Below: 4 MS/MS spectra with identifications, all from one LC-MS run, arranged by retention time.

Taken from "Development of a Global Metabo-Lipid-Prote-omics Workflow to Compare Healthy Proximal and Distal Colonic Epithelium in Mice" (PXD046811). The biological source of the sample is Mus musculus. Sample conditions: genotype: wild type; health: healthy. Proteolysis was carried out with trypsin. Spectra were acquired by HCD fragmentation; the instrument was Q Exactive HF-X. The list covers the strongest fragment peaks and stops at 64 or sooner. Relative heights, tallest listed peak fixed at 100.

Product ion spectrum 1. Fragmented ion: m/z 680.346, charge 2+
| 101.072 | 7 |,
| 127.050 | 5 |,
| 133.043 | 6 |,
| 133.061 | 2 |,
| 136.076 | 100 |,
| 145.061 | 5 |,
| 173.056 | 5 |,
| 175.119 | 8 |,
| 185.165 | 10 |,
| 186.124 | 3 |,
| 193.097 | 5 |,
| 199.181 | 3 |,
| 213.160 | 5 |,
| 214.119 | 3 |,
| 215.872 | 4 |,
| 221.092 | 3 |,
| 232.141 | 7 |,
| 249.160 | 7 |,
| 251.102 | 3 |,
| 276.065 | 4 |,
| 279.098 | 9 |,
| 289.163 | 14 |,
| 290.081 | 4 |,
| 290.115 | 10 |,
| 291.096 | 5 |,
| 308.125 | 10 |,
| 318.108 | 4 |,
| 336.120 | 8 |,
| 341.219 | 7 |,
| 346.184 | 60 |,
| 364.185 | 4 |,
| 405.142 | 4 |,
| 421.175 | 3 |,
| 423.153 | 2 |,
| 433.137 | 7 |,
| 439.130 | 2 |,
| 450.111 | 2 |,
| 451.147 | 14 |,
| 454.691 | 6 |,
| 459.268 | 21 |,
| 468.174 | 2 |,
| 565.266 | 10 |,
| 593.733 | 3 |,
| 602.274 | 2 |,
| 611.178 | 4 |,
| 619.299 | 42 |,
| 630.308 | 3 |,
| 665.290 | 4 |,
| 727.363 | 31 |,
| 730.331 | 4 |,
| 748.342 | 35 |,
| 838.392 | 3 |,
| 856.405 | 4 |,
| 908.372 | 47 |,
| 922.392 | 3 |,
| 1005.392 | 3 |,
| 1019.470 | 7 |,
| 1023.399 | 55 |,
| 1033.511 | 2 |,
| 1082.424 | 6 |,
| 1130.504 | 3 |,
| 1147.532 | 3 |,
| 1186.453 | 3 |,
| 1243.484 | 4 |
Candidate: LVQYEPPQEEK [high]
Peak identities:
| 101.072 | 7 | "immonium Q",
| 127.050 | 5 | "none",
| 133.043 | 6 | "none",
| 133.061 | 2 | "none",
| 136.076 | 100 | "immonium Y",
| 145.061 | 5 | "none",
| 173.056 | 5 | "none",
| 175.119 | 8 | "none",
| 185.165 | 10 | "a_2",
| 186.124 | 3 | "none",
| 193.097 | 5 | "none",
| 199.181 | 3 | "none",
| 213.160 | 5 | "b_2",
| 214.119 | 3 | "none",
| 215.872 | 4 | "none",
| 221.092 | 3 | "none",
| 232.141 | 7 | "none",
| 249.160 | 7 | "none",
| 251.102 | 3 | "none",
| 276.065 | 4 | "none",
| 279.098 | 9 | "none",
| 289.163 | 14 | "none",
| 290.081 | 4 | "none",
| 290.115 | 10 | "none",
| 291.096 | 5 | "none",
| 308.125 | 10 | "none",
| 318.108 | 4 | "none",
| 336.120 | 8 | "none",
| 341.219 | 7 | "b_3",
| 346.184 | 60 | "none",
| 364.185 | 4 | "y_6++",
| 405.142 | 4 | "none",
| 421.175 | 3 | "int(QYE)",
| 423.153 | 2 | "none",
| 433.137 | 7 | "none",
| 439.130 | 2 | "none",
| 450.111 | 2 | "none",
| 451.147 | 14 | "none",
| 454.691 | 6 | "none",
| 459.268 | 21 | "none",
| 468.174 | 2 | "none",
| 565.266 | 10 | "y_9-H2O++",
| 593.733 | 3 | "none",
| 602.274 | 2 | "none",
| 611.178 | 4 | "none",
| 619.299 | 42 | "none",
| 630.308 | 3 | "y_5",
| 665.290 | 4 | "none",
| 727.363 | 31 | "y_6",
| 730.331 | 4 | "none",
| 748.342 | 35 | "none",
| 838.392 | 3 | "y_7-H2O",
| 856.405 | 4 | "y_7",
| 908.372 | 47 | "none",
| 922.392 | 3 | "none",
| 1005.392 | 3 | "none",
| 1019.470 | 7 | "y_8",
| 1023.399 | 55 | "none",
| 1033.511 | 2 | "none",
| 1082.424 | 6 | "none",
| 1130.504 | 3 | "y_9-NH3",
| 1147.532 | 3 | "y_9",
| 1186.453 | 3 | "none",
| 1243.484 | 4 | "none"

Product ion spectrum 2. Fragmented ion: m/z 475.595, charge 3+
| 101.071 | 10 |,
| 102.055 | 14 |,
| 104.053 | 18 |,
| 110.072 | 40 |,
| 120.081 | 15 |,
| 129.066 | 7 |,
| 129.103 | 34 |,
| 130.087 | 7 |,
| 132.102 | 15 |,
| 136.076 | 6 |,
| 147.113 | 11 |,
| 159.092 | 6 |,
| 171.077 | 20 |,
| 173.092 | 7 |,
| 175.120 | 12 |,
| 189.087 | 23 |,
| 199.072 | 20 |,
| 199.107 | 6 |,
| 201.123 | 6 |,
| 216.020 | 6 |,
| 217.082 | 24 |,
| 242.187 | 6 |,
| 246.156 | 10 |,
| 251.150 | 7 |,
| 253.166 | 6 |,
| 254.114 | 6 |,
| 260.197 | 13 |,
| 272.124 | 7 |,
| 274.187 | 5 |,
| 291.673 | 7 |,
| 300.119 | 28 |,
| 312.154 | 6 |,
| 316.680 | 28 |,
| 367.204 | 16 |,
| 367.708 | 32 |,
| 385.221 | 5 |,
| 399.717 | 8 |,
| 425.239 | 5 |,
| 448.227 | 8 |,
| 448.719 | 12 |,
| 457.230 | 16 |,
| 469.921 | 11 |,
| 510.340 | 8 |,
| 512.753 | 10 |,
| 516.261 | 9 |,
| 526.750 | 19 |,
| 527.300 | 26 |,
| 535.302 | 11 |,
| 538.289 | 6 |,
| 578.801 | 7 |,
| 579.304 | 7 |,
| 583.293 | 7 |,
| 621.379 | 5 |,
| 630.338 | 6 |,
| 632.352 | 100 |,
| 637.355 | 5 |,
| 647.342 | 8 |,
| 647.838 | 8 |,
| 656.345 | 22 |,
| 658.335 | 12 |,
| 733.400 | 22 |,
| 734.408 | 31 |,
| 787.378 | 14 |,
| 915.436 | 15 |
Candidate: LREQMEQHLKL [high]
Peak identities:
| 101.071 | 10 | "immonium Q",
| 102.055 | 14 | "immonium E",
| 104.053 | 18 | "immonium M",
| 110.072 | 40 | "immonium H",
| 120.081 | 15 | "none",
| 129.066 | 7 | "none",
| 129.103 | 34 | "none",
| 130.087 | 7 | "none",
| 132.102 | 15 | "y_1",
| 136.076 | 6 | "none",
| 147.113 | 11 | "none",
| 159.092 | 6 | "none",
| 171.077 | 20 | "none",
| 173.092 | 7 | "none",
| 175.120 | 12 | "none",
| 189.087 | 23 | "none",
| 199.072 | 20 | "none",
| 199.107 | 6 | "none",
| 201.123 | 6 | "none",
| 216.020 | 6 | "none",
| 217.082 | 24 | "none",
| 242.187 | 6 | "y_2-H2O",
| 246.156 | 10 | "none",
| 251.150 | 7 | "none",
| 253.166 | 6 | "b_2-NH3",
| 254.114 | 6 | "none",
| 260.197 | 13 | "y_2",
| 272.124 | 7 | "none",
| 274.187 | 5 | "none",
| 291.673 | 7 | "none",
| 300.119 | 28 | "none",
| 312.154 | 6 | "none",
| 316.680 | 28 | "none",
| 367.204 | 16 | "none",
| 367.708 | 32 | "none",
| 385.221 | 5 | "none",
| 399.717 | 8 | "none",
| 425.239 | 5 | "none",
| 448.227 | 8 | "none",
| 448.719 | 12 | "none",
| 457.230 | 16 | "none",
| 469.921 | 11 | "precursor-NH3+++",
| 510.340 | 8 | "y_4",
| 512.753 | 10 | "none",
| 516.261 | 9 | "none",
| 526.750 | 19 | "b_8++",
| 527.300 | 26 | "none",
| 535.302 | 11 | "none",
| 538.289 | 6 | "none",
| 578.801 | 7 | "none",
| 579.304 | 7 | "none",
| 583.293 | 7 | "b_9++",
| 621.379 | 5 | "y_5-NH3",
| 630.338 | 6 | "a_5",
| 632.352 | 100 | "none",
| 637.355 | 5 | "none",
| 647.342 | 8 | "b_10++",
| 647.838 | 8 | "y_10-NH3++",
| 656.345 | 22 | "y_10++",
| 658.335 | 12 | "b_5",
| 733.400 | 22 | "none",
| 734.408 | 31 | "none",
| 787.378 | 14 | "b_6",
| 915.436 | 15 | "b_7"

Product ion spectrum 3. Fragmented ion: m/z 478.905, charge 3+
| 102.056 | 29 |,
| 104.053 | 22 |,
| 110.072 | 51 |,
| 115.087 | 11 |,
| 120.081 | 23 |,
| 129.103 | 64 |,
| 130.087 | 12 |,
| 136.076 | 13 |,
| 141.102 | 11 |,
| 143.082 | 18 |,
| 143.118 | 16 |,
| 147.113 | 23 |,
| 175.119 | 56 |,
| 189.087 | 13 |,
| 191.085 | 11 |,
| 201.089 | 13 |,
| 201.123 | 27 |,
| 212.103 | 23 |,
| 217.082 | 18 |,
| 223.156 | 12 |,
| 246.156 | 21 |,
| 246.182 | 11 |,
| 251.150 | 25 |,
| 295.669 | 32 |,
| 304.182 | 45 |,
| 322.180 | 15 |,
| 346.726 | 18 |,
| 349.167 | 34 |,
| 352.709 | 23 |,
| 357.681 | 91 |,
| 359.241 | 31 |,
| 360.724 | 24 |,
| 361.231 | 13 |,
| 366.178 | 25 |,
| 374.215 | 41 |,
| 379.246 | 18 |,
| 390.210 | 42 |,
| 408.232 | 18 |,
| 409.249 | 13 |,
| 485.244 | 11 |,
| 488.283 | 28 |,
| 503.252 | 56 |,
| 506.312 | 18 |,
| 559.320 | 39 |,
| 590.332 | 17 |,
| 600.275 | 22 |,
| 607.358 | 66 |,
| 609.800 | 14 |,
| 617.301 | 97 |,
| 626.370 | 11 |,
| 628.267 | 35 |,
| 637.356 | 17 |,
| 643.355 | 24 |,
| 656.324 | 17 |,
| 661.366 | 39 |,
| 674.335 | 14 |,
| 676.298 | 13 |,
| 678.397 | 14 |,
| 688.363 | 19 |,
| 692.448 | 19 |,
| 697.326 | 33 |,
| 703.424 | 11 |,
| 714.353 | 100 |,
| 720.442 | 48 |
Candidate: SEKEMAAEAEALR [fairly high]
Peak identities:
| 102.056 | 29 | "immonium E",
| 104.053 | 22 | "immonium M",
| 110.072 | 51 | "none",
| 115.087 | 11 | "none",
| 120.081 | 23 | "none",
| 129.103 | 64 | "none",
| 130.087 | 12 | "none",
| 136.076 | 13 | "none",
| 141.102 | 11 | "none",
| 143.082 | 18 | "none",
| 143.118 | 16 | "none",
| 147.113 | 23 | "none",
| 175.119 | 56 | "y_1",
| 189.087 | 13 | "a_2",
| 191.085 | 11 | "none",
| 201.089 | 13 | "none",
| 201.123 | 27 | "none",
| 212.103 | 23 | "none",
| 217.082 | 18 | "b_2",
| 223.156 | 12 | "none",
| 246.156 | 21 | "none",
| 246.182 | 11 | "none",
| 251.150 | 25 | "none",
| 295.669 | 32 | "none",
| 304.182 | 45 | "none",
| 322.180 | 15 | "none",
| 346.726 | 18 | "none",
| 349.167 | 34 | "none",
| 352.709 | 23 | "none",
| 357.681 | 91 | "none",
| 359.241 | 31 | "y_3",
| 360.724 | 24 | "none",
| 361.231 | 13 | "none",
| 366.178 | 25 | "none",
| 374.215 | 41 | "none",
| 379.246 | 18 | "none",
| 390.210 | 42 | "none",
| 408.232 | 18 | "none",
| 409.249 | 13 | "none",
| 485.244 | 11 | "none",
| 488.283 | 28 | "y_4",
| 503.252 | 56 | "none",
| 506.312 | 18 | "none",
| 559.320 | 39 | "y_5",
| 590.332 | 17 | "none",
| 600.275 | 22 | "none",
| 607.358 | 66 | "none",
| 609.800 | 14 | "none",
| 617.301 | 97 | "none",
| 626.370 | 11 | "none",
| 628.267 | 35 | "none",
| 637.356 | 17 | "none",
| 643.355 | 24 | "none",
| 656.324 | 17 | "none",
| 661.366 | 39 | "none",
| 674.335 | 14 | "y_12++",
| 676.298 | 13 | "b_6",
| 678.397 | 14 | "none",
| 688.363 | 19 | "y_6",
| 692.448 | 19 | "none",
| 697.326 | 33 | "none",
| 703.424 | 11 | "none",
| 714.353 | 100 | "none",
| 720.442 | 48 | "none"
Likely also present: KIHIDLPNEQAR [z=3] - y_2 246.156, y_3 374.215, b_3 379.246, b_5 607.358, y_5 617.301, y_6 714.353, b_6 720.442

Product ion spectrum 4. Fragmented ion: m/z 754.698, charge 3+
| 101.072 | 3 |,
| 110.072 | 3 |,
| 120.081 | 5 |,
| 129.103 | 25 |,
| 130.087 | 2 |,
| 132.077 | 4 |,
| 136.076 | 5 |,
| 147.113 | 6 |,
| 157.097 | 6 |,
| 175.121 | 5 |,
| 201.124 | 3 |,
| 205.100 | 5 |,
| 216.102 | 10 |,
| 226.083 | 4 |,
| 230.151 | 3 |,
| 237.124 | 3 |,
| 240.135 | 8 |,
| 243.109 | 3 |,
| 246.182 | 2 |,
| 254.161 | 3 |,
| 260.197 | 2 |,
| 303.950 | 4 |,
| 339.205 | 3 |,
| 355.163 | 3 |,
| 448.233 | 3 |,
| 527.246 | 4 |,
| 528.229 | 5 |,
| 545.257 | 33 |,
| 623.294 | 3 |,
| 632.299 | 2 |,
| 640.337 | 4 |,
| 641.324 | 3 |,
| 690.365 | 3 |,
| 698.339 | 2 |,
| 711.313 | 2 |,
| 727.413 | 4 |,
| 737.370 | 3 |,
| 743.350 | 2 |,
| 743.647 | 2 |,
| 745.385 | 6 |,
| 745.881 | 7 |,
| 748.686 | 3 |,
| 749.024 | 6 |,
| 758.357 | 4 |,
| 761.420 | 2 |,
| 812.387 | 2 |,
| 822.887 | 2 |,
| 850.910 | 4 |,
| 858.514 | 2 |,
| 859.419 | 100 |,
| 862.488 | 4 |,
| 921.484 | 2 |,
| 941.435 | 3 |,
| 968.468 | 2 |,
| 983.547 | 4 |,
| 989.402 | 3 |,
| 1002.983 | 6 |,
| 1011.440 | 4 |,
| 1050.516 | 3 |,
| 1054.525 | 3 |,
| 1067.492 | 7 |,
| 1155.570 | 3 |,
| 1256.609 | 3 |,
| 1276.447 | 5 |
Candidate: KEATDPRPYEAENAIESWR [fairly high]
Peak identities:
| 101.072 | 3 | "none",
| 110.072 | 3 | "none",
| 120.081 | 5 | "none",
| 129.103 | 25 | "none",
| 130.087 | 2 | "none",
| 132.077 | 4 | "none",
| 136.076 | 5 | "immonium Y",
| 147.113 | 6 | "none",
| 157.097 | 6 | "none",
| 175.121 | 5 | "y_1",
| 201.124 | 3 | "none",
| 205.100 | 5 | "none",
| 216.102 | 10 | "y_3-NH3++",
| 226.083 | 4 | "none",
| 230.151 | 3 | "a_2",
| 237.124 | 3 | "none",
| 240.135 | 8 | "b_2-H2O",
| 243.109 | 3 | "none",
| 246.182 | 2 | "none",
| 254.161 | 3 | "int(PR)",
| 260.197 | 2 | "none",
| 303.950 | 4 | "none",
| 339.205 | 3 | "none",
| 355.163 | 3 | "none",
| 448.233 | 3 | "y_3",
| 527.246 | 4 | "b_5-H2O",
| 528.229 | 5 | "b_5-NH3",
| 545.257 | 33 | "b_5",
| 623.294 | 3 | "none",
| 632.299 | 2 | "none",
| 640.337 | 4 | "none",
| 641.324 | 3 | "none",
| 690.365 | 3 | "y_5",
| 698.339 | 2 | "none",
| 711.313 | 2 | "none",
| 727.413 | 4 | "none",
| 737.370 | 3 | "none",
| 743.350 | 2 | "none",
| 743.647 | 2 | "none",
| 745.385 | 6 | "none",
| 745.881 | 7 | "none",
| 748.686 | 3 | "precursor-H2O+++",
| 749.024 | 6 | "precursor-NH3+++",
| 758.357 | 4 | "none",
| 761.420 | 2 | "none",
| 812.387 | 2 | "none",
| 822.887 | 2 | "none",
| 850.910 | 4 | "y_14-NH3++",
| 858.514 | 2 | "none",
| 859.419 | 100 | "y_14++",
| 862.488 | 4 | "none",
| 921.484 | 2 | "none",
| 941.435 | 3 | "none",
| 968.468 | 2 | "none",
| 983.547 | 4 | "none",
| 989.402 | 3 | "none",
| 1002.983 | 6 | "y_17++",
| 1011.440 | 4 | "none",
| 1050.516 | 3 | "none",
| 1054.525 | 3 | "none",
| 1067.492 | 7 | "y_18++",
| 1155.570 | 3 | "none",
| 1256.609 | 3 | "none",
| 1276.447 | 5 | "none"